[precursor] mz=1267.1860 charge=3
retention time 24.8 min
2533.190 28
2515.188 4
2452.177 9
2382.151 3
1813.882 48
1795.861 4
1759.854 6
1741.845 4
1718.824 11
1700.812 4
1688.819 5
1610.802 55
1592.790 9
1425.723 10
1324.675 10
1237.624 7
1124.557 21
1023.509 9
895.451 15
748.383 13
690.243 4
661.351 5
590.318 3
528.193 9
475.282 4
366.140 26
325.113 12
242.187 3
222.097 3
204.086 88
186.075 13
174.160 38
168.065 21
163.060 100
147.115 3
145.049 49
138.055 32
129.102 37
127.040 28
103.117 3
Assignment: N(HexNAc2Hex11)ATSLTQFSADSLQK
Conf.: highly likely, 90%
Modified residues: an N-glycan of composition HexNAc2Hex11 on N1
Formula: C150H247N21O91
Matched intensity: 56%
Backbone bonds with an ion: 10 of 14
Observed mass: 3798.536 Da
Order taken from the database: N1-A2, S4-L5, S12-Q14
Labelled peaks:
y1-18 129.102
oxonium HexNAc fragment 138.055
y1 147.115
oxonium HexNAc-2H2O 168.065
oxonium HexNAc-H2O 186.075
oxonium HexNAc 204.086
oxonium HexHexNAc 366.140
y4 475.282
oxonium Hex2HexNAc 528.193
y5 590.318
y6 661.351
y7 748.383
y8 895.451
y9 1023.509
y10 1124.557
y12 1324.675
y13 1425.723
Y0 1610.802
Y1 1813.882

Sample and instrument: Proteins were proteolysed with trypsin.